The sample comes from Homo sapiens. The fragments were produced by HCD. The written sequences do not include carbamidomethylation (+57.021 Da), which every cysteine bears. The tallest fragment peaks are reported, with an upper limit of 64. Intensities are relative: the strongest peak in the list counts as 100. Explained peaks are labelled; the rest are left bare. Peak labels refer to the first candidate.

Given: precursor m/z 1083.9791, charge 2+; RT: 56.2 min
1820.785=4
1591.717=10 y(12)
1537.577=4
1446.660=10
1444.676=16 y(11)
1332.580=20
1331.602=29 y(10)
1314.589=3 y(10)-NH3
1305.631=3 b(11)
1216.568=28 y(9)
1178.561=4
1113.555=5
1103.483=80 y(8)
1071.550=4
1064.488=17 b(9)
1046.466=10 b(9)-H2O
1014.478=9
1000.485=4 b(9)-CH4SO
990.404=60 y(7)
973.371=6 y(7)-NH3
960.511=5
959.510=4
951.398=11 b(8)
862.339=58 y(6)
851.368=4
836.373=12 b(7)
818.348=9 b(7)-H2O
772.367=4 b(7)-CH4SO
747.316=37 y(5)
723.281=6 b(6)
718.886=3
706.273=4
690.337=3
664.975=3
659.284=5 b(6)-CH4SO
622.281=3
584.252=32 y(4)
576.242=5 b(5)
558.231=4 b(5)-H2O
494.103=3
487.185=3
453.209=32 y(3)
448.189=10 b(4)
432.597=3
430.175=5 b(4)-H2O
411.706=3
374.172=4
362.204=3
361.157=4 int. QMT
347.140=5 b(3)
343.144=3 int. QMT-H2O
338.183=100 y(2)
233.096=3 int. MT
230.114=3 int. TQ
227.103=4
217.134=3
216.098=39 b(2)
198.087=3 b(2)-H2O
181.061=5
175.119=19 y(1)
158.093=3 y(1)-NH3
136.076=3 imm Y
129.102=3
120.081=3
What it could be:
1) SQMTQM(ox)LDILQDYMDYR (prob. 0.99)
Elemental formula: C91H143N23O32S3 | Monoisotopic mass: 2165.9432 Da | Intensity explained: 84% | Backbone bonds with an ion: 15 of 16 | Protein match: Chromodomain-helicase-DNA-binding protein 1-like (CHD1L, Q86WJ1) | Taxon: Homo sapiens | Residues whose order the peaks leave open: S1-Q2